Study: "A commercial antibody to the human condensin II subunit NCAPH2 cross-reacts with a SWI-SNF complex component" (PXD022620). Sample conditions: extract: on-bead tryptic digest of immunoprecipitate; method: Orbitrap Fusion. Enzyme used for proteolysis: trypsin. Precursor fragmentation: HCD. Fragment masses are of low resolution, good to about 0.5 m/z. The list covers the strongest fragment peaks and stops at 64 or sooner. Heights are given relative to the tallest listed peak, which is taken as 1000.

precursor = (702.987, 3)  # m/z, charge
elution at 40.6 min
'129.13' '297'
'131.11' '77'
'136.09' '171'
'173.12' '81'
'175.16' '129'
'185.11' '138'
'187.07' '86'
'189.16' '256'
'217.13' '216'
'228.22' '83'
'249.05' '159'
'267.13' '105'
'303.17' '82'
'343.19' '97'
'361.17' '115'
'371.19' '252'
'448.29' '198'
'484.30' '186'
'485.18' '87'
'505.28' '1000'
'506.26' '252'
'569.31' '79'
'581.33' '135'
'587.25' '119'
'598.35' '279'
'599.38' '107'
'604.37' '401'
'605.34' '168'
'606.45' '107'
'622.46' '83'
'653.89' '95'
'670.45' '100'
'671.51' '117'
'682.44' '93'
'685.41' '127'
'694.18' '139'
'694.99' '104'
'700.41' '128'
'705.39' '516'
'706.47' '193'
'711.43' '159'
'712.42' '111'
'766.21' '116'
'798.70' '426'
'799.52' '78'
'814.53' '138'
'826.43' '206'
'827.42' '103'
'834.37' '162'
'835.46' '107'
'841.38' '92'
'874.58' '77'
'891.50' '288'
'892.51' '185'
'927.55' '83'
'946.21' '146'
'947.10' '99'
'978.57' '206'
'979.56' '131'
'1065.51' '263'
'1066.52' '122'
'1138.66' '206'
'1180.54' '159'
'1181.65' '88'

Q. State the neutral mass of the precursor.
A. Neutral mass: 2105.939 Da; formula: (m/z − 1.00728) × 3.

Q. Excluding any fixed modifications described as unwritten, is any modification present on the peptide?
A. None to report.

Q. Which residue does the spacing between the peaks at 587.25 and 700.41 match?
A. Subtraction gives 113.16, which matches the residue mass of leucine or isoleucine (L/I) (113.08).

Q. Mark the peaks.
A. [(175.16, "y(1)"), (361.17, "y(3)"), (448.29, "y(4)"), (505.28, "y(5)"), (604.37, "y(6)"), (705.39, "y(7)"), (834.37, "y(8)"), (891.50, "y(9)"), (978.57, "y(10)"), (1065.51, "y(11)"), (1180.54, "y(12)"), (946.21, "y(19)^2"), (217.13, "b(2)"), (587.25, "b(6)"), (700.41, "b(7)"), (814.53, "b(8)"), (927.55, "b(9)"), (343.19, "y(3)-H2O"), (569.31, "b(6)-H2O"), (682.44, "b(7)-H2O"), (189.16, "a(2)"), (506.26, "y(5)+i"), (605.34, "y(6)+i"), (706.47, "y(7)+i"), (835.46, "y(8)+i"), (892.51, "y(9)+i"), (979.56, "y(10)+i"), (1066.52, "y(11)+i"), (1181.65, "y(12)+i")]

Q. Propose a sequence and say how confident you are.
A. SEPSGEINIDSSGETVGSGER
P(correct): 99%